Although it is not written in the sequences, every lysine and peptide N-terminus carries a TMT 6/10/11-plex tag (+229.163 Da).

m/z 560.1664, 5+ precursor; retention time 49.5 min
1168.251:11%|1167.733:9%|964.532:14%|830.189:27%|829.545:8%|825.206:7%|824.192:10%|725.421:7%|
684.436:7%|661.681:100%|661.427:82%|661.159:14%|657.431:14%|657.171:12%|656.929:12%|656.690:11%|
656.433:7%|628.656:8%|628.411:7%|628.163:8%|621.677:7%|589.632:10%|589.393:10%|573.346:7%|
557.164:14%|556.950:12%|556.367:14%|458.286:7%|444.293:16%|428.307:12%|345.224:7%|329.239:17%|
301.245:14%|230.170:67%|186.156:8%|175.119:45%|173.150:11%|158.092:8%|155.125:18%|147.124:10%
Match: VVQQQKLKKNLEVGIR
Certainty: 99%
Elemental formula: C115[13C]16H230N30[15N]4O31
Precursor mass error: +2.6 ppm
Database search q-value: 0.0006
Protein: Leydig cell tumor 10 kDa protein homolog (C19orf53, Q9UNZ5)
Protein's organism: Homo sapiens
Observed mass: 2795.796 Da
Stretches of unproven order: Q5-L11, G14-I15
Labelled peaks: y1+ at 175.119, y3+ at 345.224, y4+ at 444.293, y5+ at 573.346, b1+ at 329.239, b2+ at 428.307, b3+ at 556.367, b4+ at 684.436, y1-NH3+ at 158.092, b12-H2O++ at 1168.251, a1+ at 301.245, a4+ at 656.433, cleaved tag at 230.170

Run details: Species in the dataset: Homo sapiens and Rattus norvegicus. The peptides come from proteins digested with Arg-C. MS instrument: Orbitrap Fusion Lumos | fragmentation: HCD.